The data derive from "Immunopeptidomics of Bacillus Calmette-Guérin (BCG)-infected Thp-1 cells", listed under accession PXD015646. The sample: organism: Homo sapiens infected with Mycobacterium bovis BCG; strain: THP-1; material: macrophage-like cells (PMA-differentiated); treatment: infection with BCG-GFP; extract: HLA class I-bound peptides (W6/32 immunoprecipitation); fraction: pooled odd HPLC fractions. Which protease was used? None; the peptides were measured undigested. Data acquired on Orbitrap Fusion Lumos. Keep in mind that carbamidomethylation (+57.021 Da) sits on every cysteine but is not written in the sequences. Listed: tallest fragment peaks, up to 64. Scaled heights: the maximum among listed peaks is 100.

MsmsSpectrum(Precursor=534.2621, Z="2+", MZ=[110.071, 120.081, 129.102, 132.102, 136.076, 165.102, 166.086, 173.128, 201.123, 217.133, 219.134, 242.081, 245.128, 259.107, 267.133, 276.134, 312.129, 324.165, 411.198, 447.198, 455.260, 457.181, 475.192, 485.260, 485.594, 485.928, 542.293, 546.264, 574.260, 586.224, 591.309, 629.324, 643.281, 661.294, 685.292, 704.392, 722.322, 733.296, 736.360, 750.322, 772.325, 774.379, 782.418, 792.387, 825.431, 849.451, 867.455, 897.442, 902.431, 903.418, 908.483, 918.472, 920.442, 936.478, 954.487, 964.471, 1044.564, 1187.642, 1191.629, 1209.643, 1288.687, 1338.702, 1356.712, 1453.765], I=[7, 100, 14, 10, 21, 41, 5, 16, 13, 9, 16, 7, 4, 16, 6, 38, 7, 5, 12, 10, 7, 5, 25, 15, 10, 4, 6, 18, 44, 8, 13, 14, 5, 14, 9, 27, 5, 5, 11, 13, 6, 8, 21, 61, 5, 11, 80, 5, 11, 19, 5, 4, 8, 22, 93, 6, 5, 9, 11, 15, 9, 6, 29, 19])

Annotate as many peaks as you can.
110.071  imm H
120.081  imm F
132.102  y1
136.076  imm Y
201.123  y2-H2O
219.134  y2
259.107  b2-NH3
276.134  b2
312.129  SSH internal
324.165  SHV internal
411.198  a3
455.260  y4
475.192  YSSH internal
542.293  y5
629.324  y6
722.322  a6
733.296  b6-NH3
750.322  b6
774.379  y7-H2O
792.387  y7
902.431  y8-H2O
903.418  y8-NH3
920.442  y8

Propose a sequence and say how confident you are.
FQYSSHVSL, confident, 99%

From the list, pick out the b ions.
b2 and b6.

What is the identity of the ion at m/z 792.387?
m/z 792.387, ion y7, the last 7 residues (YSSHVSL), charge 1+.

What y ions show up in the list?
y1, y2, y4, y5, y6, y7 and y8.